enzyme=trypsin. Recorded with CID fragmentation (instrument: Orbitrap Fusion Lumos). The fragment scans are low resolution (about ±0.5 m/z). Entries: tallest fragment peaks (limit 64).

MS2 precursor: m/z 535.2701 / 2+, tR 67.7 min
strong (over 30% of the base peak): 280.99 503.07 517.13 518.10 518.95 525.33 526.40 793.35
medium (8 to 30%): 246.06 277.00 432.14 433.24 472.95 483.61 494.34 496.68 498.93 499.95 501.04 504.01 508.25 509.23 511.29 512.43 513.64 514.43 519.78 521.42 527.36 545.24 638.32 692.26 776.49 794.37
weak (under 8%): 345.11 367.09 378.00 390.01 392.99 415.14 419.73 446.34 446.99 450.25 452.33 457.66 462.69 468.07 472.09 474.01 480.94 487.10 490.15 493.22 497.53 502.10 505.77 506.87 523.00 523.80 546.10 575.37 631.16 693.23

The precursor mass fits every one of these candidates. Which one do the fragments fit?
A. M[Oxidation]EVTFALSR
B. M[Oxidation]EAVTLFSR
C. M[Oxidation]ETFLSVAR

Final answer: C, M[Oxidation]ETFLSVAR. Matched fragment ions of the b and y series: 3 for A, 3 for B and 10 for C.

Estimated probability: 0.99
Peak identities: 526.40 precursor-H2O++; 793.35 y7; 432.14 y4; 277.00 b2; 692.26 y6; 545.24 y5; 638.32 b5; 246.06 y2; 794.37 y7 isotope; 345.11 y3; 693.23 y6 isotope; 415.14 y4-NH3; 546.10 y5 isotope; 378.00 b3